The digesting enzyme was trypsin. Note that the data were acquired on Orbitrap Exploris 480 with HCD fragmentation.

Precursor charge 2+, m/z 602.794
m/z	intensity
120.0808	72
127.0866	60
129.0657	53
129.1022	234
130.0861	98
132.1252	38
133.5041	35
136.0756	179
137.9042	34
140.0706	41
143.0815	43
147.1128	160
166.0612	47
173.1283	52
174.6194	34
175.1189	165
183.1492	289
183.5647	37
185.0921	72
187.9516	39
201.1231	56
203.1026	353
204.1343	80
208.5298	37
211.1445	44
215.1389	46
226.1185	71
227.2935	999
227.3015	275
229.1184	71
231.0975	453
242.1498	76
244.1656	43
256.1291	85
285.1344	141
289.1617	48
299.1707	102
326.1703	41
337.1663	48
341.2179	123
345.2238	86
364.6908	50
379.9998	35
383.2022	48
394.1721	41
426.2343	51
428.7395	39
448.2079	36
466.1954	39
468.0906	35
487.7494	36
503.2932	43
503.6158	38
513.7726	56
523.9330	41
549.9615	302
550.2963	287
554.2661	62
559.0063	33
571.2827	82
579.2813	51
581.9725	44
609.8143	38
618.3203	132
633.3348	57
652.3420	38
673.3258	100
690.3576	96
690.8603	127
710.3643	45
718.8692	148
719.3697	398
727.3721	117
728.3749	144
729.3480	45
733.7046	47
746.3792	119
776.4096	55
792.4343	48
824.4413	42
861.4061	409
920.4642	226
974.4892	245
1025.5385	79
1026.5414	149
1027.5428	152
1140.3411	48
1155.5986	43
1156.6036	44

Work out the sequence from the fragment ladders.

Converting the precursor at m/z 602.794 (2+) to neutral mass gives 1203.573 Da.

Stepping through the y ions from the C-terminus, beginning from water plus a proton (19.018):
y1 175.1189: +156.1011 = R
y2 289.1617: +114.0428 = N
y4 503.2932: +214.1315 = a gap, perhaps L/I + T
y5 618.3203: +115.0271 = D
y6 746.3792: +128.0589 = Q
y7 861.4061: +115.0269 = D
y8 974.4892: +113.0831 = L/I
From the end of the y ladder to the whole peptide (MH+): 230.09 = a gap, perhaps E + T, or M + V

Partial sequence: [230.09]LDQD[214.1315]NR. Each L may be isoleucine.

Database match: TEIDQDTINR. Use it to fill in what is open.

230.09: TE, 230.090 by calculation
214.1315: TI, 214.132 by calculation
The whole peptide comes to 1203.573 Da, against 1203.573 measured.

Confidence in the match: 99%
Identified fragments: 175.1189: y1 | 203.1026: a2 | 231.0975: b2 | 289.1617: y2 | 326.1703: b3-H2O | 364.6908: y6-H2O++ | 487.7494: y8++ | 503.2932: y4 | 618.3203: y5 | 728.3749: y6-H2O | 729.3480: y6-NH3 | 746.3792: y6 | 861.4061: y7 | 974.4892: y8